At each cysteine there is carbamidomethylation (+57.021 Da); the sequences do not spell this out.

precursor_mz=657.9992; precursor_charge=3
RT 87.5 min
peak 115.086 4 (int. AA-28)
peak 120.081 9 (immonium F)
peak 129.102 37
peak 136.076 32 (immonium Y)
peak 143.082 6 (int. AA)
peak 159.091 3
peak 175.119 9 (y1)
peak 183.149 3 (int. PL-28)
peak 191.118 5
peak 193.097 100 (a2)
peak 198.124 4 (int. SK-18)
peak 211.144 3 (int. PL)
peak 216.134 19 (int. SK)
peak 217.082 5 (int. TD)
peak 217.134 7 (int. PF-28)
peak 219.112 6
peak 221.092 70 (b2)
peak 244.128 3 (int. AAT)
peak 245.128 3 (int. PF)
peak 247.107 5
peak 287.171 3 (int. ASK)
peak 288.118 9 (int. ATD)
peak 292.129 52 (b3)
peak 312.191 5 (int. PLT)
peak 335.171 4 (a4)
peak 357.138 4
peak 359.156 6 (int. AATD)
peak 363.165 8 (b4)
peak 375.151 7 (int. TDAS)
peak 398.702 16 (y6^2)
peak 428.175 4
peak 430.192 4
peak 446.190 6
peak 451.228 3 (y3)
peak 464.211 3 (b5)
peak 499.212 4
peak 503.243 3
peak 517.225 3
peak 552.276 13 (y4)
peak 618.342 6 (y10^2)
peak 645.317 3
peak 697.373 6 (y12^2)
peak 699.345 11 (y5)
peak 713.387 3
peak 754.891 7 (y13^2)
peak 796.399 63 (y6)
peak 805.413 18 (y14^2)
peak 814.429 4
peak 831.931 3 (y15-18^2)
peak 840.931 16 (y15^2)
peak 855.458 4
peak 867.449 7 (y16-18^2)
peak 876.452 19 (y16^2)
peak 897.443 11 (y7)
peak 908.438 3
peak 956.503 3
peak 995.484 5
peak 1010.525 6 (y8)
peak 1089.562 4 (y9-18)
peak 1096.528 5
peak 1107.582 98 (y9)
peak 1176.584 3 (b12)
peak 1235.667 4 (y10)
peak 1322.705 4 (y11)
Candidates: {"GYAATDASKPLTPFTFER": "confident"}
Mods: none | Calculated mass: 1970.9738 Da | Mass error: +1.0 ppm | Bond coverage: 15 of 17 | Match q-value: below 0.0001 | Precursor neutral mass: 1970.976 Da | Order not shown by the fragments: G1-Y2, F16-E17

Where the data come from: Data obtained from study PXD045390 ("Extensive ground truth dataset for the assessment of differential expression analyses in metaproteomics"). Proteins were digested with trypsin. Instrument = Orbitrap Exploris 480; fragmentation = HCD.